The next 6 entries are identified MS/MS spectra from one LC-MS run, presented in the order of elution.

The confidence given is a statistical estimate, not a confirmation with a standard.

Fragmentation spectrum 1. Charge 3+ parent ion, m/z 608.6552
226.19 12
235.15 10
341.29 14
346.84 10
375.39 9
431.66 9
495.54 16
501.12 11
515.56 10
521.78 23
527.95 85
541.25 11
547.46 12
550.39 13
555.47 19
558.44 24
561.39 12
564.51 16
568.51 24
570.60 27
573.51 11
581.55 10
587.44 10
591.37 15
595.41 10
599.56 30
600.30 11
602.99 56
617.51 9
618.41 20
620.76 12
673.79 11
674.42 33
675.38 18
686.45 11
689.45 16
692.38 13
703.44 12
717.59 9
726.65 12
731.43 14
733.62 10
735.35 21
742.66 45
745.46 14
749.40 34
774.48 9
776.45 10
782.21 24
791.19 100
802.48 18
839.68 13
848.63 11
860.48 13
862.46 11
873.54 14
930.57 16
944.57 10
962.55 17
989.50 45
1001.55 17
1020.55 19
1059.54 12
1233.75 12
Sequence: DKPHINVGTIGHVDHGK
Assignment confidence: 0.99
Fragment matches:
m/z 555.47: y5
m/z 692.38: y6
m/z 346.84: y6²⁺
m/z 749.40: y7
m/z 375.39: y7²⁺
m/z 862.46: y8
m/z 1020.55: y10
m/z 1233.75: y12
m/z 617.51: y12²⁺
m/z 673.79: y13²⁺
m/z 791.19: y15²⁺
m/z 527.95: y15³⁺
m/z 570.60: y16³⁺
m/z 591.37: b5
m/z 962.55: b9
m/z 541.25: b15³⁺
m/z 839.68: b16²⁺
m/z 731.43: y7-H2O
m/z 226.19: b2-H2O
m/z 944.57: b9-H2O
m/z 341.29: y3 or b3
m/z 431.66: y8²⁺ or b8²⁺
m/z 495.54: y14³⁺ or b14³⁺
m/z 733.62: b14-H2O²⁺ or y14-H2O²⁺
m/z 742.66: y14²⁺ or b14²⁺
m/z 602.99: prec-H2O³⁺

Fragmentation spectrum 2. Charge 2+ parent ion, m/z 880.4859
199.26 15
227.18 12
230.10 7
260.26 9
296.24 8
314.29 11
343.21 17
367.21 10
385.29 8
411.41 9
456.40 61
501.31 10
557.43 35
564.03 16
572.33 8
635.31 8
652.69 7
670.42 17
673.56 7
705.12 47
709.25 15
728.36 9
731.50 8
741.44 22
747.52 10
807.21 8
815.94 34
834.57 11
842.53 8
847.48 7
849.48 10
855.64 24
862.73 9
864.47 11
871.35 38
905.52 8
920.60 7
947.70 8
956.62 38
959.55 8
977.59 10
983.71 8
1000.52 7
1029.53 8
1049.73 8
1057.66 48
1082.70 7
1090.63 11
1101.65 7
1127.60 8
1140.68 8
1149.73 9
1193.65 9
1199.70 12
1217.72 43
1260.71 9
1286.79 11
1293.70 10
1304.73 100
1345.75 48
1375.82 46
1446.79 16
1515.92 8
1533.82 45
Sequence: ILSAASC(+57.02)TTNAITPVLK
Assignment confidence: 0.99
Fragment matches:
m/z 260.26: y2
m/z 456.40: y4
m/z 557.43: y5
m/z 670.42: y6
m/z 741.44: y7
m/z 855.64: y8
m/z 956.62: y9
m/z 1057.66: y10
m/z 1217.72: y11
m/z 1304.73: y12
m/z 1375.82: y13
m/z 1446.79: y14
m/z 1533.82: y15
m/z 227.18: b2
m/z 314.29: b3
m/z 385.29: b4
m/z 905.52: b9
m/z 1090.63: b11
m/z 1199.70: y11-H2O
m/z 1515.92: y15-H2O
m/z 296.24: b3-H2O
m/z 367.21: b4-H2O
m/z 199.26: a2
m/z 1286.79: b13-H2O or y12-H2O
m/z 871.35: prec-H2O²⁺

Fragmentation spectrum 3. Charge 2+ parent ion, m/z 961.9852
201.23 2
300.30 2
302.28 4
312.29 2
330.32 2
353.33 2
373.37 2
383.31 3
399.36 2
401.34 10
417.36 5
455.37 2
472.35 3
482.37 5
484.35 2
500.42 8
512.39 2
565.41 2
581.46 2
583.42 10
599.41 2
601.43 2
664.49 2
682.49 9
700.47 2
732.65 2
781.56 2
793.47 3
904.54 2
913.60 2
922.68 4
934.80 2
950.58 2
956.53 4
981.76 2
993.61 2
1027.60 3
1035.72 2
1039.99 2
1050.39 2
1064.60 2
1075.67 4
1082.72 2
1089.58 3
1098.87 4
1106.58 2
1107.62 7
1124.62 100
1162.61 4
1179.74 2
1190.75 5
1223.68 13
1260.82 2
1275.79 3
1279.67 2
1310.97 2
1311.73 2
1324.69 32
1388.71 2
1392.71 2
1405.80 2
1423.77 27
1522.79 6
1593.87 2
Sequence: VTEAVVTVPAYFNDNQR
Assignment confidence: 0.99
Fragment matches:
m/z 417.36: y3
m/z 793.47: y6
m/z 956.53: y7
m/z 1027.60: y8
m/z 1124.62: y9
m/z 1223.68: y10
m/z 1324.69: y11
m/z 1423.77: y12
m/z 1522.79: y13
m/z 1593.87: y14
m/z 201.23: b2
m/z 330.32: b3
m/z 401.34: b4
m/z 500.42: b5
m/z 599.41: b6
m/z 700.47: b7
m/z 1106.58: y9-H2O
m/z 1107.62: y9-NH3
m/z 1405.80: y12-H2O
m/z 312.29: b3-H2O
m/z 383.31: b4-H2O
m/z 482.37: b5-H2O
m/z 581.46: b6-H2O
m/z 682.49: b7-H2O
m/z 781.56: b8-H2O
m/z 950.58: b10-NH3
m/z 302.28: a3
m/z 472.35: a5

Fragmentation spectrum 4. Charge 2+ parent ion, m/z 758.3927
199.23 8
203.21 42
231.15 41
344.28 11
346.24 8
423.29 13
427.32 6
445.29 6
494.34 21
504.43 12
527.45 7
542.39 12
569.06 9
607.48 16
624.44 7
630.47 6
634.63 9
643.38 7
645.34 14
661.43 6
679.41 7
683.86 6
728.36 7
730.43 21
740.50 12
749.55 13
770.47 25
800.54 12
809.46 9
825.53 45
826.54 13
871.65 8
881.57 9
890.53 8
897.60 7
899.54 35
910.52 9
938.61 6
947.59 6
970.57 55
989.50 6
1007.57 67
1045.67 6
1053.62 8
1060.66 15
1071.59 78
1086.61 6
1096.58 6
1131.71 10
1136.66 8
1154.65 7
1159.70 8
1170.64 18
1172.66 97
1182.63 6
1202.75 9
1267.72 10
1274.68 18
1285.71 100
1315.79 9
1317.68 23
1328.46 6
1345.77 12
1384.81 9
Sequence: MVLTTAEYLAFEK
Assignment confidence: 0.99
Fragment matches:
m/z 423.29: y3
m/z 494.34: y4
m/z 607.48: y5
m/z 770.47: y6
m/z 899.54: y7
m/z 970.57: y8
m/z 1071.59: y9
m/z 1172.66: y10
m/z 1285.71: y11
m/z 643.38: y11²⁺
m/z 1384.81: y12
m/z 231.15: b2
m/z 344.28: b3
m/z 445.29: b4
m/z 1053.62: y9-H2O
m/z 527.45: y9-H2O²⁺
m/z 1154.65: y10-H2O
m/z 1267.72: y11-H2O
m/z 634.63: y11-H2O²⁺
m/z 427.32: b4-H2O
m/z 728.36: b7-H2O
m/z 203.21: a2
m/z 881.57: y7-H2O or a8
m/z 749.55: prec-H2O²⁺

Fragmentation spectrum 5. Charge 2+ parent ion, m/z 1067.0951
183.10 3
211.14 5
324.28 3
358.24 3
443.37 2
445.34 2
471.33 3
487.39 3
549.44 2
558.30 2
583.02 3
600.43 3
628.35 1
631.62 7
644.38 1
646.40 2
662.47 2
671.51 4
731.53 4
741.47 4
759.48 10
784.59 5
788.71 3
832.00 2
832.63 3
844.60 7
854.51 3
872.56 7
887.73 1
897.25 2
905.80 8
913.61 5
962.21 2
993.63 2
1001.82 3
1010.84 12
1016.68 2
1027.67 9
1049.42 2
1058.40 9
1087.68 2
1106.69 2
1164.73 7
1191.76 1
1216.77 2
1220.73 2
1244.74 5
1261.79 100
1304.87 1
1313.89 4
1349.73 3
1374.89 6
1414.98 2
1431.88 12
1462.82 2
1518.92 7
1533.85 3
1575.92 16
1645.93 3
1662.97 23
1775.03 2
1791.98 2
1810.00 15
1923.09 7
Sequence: LPIFSGSGLPHNELALQIAR
Assignment confidence: 0.99
Fragment matches:
m/z 487.39: y4
m/z 600.43: y5
m/z 671.51: y6
m/z 784.59: y7
m/z 913.61: y8
m/z 1027.67: y9
m/z 1164.73: y10
m/z 583.02: y10²⁺
m/z 1261.79: y11
m/z 631.62: y11²⁺
m/z 1374.89: y12
m/z 1431.88: y13
m/z 1518.92: y14
m/z 1575.92: y15
m/z 788.71: y15²⁺
m/z 1662.97: y16
m/z 1810.00: y17
m/z 905.80: y17²⁺
m/z 1923.09: y18
m/z 962.21: y18²⁺
m/z 1010.84: y19²⁺
m/z 211.14: b2
m/z 324.28: b3
m/z 471.33: b4
m/z 759.48: b8
m/z 872.56: b9
m/z 1106.69: b11
m/z 1220.73: b12
m/z 1349.73: b13
m/z 1462.82: b14
m/z 1533.85: b15
m/z 1775.03: b17
m/z 1244.74: y11-NH3
m/z 1645.93: y16-NH3
m/z 1791.98: y17-H2O
m/z 741.47: b8-H2O
m/z 854.51: b9-H2O
m/z 183.10: a2
m/z 443.37: a4
m/z 731.53: a8
m/z 844.60: a9
m/z 1058.40: prec-H2O²⁺

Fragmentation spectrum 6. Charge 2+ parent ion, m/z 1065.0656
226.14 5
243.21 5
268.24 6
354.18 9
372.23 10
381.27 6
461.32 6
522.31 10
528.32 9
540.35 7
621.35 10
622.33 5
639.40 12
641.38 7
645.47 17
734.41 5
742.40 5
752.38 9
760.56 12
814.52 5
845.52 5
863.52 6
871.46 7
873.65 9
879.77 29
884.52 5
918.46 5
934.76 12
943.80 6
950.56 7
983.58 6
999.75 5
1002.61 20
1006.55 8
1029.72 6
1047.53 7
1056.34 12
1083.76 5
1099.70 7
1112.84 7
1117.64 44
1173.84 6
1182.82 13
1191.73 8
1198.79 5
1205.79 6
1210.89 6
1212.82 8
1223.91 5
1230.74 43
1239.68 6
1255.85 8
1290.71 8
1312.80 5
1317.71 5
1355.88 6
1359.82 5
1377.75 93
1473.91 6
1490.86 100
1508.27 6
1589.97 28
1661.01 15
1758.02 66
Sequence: ENQPAVLFIDEIDAIASKR
Assignment confidence: 0.99
Fragment matches:
m/z 461.32: y4
m/z 645.47: y6
m/z 760.56: y7
m/z 873.65: y8
m/z 1002.61: y9
m/z 1117.64: y10
m/z 1230.74: y11
m/z 1377.75: y12
m/z 1490.86: y13
m/z 1589.97: y14
m/z 1661.01: y15
m/z 1758.02: y16
m/z 879.77: y16²⁺
m/z 943.80: y17²⁺
m/z 372.23: b3
m/z 540.35: b5
m/z 639.40: b6
m/z 752.38: b7
m/z 742.40: y7-H2O
m/z 1359.82: y12-H2O
m/z 1473.91: y13-NH3
m/z 934.76: y17-H2O²⁺
m/z 226.14: b2-H2O
m/z 354.18: b3-H2O
m/z 522.31: b5-H2O
m/z 621.35: b6-H2O
m/z 734.41: b7-H2O
m/z 1239.68: b11-NH3
m/z 871.46: a8
m/z 1056.34: prec-H2O²⁺

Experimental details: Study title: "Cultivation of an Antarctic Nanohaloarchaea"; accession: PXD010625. Experimental condition: run type: fraction series; organism: Candidatus Nanohaloarchaeum antarcticus with Halorubrum lacusprofundi (enrichment co-culture); material: cells (whole cell protein extract); extract: SDS-PAGE gel slice, in-gel trypsin digest; fraction: gel slice 52-95 kDa. Digested with trypsin. Spectrometer: Orbitrap Fusion Lumos. Fragments were measured at unit resolution, so match them within 0.5 m/z.